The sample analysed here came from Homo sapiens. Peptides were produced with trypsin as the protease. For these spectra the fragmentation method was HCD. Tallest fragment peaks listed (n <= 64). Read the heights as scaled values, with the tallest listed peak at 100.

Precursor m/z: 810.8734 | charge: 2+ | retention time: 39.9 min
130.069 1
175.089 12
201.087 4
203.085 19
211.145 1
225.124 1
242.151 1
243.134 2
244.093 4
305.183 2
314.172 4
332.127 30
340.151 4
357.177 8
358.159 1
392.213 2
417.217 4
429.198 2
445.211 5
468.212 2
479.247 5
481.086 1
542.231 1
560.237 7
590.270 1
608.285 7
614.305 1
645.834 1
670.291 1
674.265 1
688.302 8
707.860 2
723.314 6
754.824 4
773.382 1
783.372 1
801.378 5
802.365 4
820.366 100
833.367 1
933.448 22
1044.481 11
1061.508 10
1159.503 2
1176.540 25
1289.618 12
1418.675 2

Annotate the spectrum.
- y3 +SAK, 305.183
- y4 +S, 392.213
- y5 +S, 479.247
- y6 +E, 608.285
- y7 +D, 723.314
- y8 +P, 820.366
- y9 +L, 933.448
- y10 +Q, 1061.508
- y11 +D, 1176.540
- y12 +L, 1289.618
- y13 +E, 1418.675
- b2 +MA, 203.085
- b3 +E, 332.127
- b4 +L, 445.211
- b5 +D, 560.237
- b6 +Q, 688.302
- b7 +L, 801.378
- y10-NH3, 1044.481
- y11-NH3, 1159.503
- b5-H2O, 542.231
- b6-H2O, 670.291
- b7-H2O, 783.372
- a2, 175.089
- a4, 417.217
- a7, 773.382
- precursor-NH3++, 802.365
- internal AE, 201.087
- internal LP, 211.145
- internal EL-H2O, 225.124
- internal QL, 242.151
- internal EL, 243.134
- internal DQ, 244.093
- internal AEL, 314.172
- internal ELD-H2O, 340.151
- internal LDQ, 357.177
- internal ELD, 358.159
- internal AELD, 429.198

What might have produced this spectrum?
MAELDQLPDESSSAK (confidence 0.99)

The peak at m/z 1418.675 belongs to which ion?
Peak m/z 1418.675 -> y13: the last 13 residues (ELDQLPDESSSAK), charge 1+.

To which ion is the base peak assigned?
m/z 820.366 is identified as y8, representing the last 8 residues (PDESSSAK), charge 1+.

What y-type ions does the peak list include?
y3, y4, y5, y6, y7, y8, y9, y10, y11, y12 and y13.

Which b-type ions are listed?
b2, b3, b4, b5, b6 and b7.